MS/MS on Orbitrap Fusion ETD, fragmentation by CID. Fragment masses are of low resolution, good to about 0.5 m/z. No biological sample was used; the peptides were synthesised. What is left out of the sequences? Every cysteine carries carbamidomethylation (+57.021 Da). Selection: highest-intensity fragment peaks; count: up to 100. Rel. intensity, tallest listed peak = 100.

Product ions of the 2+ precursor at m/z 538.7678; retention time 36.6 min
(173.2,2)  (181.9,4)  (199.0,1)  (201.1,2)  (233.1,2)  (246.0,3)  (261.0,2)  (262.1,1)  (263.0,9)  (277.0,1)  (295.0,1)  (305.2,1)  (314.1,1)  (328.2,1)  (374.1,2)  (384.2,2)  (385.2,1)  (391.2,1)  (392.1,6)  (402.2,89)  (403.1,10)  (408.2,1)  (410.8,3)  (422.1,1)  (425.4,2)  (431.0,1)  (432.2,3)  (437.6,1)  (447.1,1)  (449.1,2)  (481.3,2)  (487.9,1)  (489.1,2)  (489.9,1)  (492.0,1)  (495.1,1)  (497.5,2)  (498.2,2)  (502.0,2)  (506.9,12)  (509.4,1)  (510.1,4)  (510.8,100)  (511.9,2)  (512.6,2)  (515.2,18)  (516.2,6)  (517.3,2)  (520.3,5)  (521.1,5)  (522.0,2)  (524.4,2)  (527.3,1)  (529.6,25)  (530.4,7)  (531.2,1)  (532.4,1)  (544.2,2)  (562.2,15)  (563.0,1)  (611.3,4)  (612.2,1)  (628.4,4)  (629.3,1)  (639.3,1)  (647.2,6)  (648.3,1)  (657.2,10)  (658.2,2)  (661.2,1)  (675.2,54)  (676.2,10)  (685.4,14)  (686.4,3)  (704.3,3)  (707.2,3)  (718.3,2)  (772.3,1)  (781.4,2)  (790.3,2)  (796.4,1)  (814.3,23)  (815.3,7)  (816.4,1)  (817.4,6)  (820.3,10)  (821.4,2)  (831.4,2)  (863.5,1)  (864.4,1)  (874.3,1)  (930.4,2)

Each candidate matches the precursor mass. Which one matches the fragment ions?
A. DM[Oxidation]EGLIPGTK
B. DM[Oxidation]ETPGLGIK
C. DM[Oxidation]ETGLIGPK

DM[Oxidation]EGLIPGTK, listed as A.

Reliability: 0.99
What each peak is: y4 = 402.2, y5 = 515.2, y6 = 628.4, y7 = 685.4, y8 = 814.3, y9^2 = 481.3, b2 = 263.0, b3 = 392.1, b4 = 449.1, b5 = 562.2, b6 = 675.2, b9 = 930.4, y6-NH3 = 611.3, b3-H2O = 374.1, b5-H2O = 544.2, b6-H2O = 657.2, a6 = 647.2, p-H2O^2 = 529.6, y4 13C = 403.1, y5 13C = 516.2, b5 13C = 563.0, y6-NH3 13C = 612.2, y6 13C = 629.3, b6-H2O 13C = 658.2, b6 13C = 676.2, y7 13C = 686.4, y8 13C = 815.3